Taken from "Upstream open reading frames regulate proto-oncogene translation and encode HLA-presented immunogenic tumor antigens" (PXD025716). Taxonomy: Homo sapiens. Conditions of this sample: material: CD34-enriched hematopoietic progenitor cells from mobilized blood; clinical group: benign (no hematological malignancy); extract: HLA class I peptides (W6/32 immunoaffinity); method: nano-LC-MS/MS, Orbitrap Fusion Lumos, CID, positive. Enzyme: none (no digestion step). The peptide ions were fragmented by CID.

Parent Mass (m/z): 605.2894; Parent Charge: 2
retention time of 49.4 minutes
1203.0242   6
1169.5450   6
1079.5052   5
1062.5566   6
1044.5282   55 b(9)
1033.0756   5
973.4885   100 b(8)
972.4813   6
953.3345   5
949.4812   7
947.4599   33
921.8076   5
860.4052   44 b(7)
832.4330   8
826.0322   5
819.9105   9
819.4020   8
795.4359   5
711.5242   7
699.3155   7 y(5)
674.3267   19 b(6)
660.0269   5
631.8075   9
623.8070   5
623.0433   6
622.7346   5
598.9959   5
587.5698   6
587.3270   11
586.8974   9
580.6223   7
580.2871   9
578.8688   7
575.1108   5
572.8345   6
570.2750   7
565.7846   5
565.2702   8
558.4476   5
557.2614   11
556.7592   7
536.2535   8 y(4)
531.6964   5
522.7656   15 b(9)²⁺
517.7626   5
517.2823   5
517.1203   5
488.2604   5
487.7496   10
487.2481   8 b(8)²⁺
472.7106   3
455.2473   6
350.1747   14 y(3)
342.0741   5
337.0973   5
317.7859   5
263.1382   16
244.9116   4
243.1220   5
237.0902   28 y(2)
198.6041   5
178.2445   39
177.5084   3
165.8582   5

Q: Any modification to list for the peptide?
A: Yes, it bears oxidation on M10.

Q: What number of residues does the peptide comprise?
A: 10 residues in total.

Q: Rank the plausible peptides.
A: APRDAYWIAM(+15.99)
Confidence: 99%

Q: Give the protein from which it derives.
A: Translation initiation factor eIF2 assembly protein (CDC123, O75794), residues 109 to 118.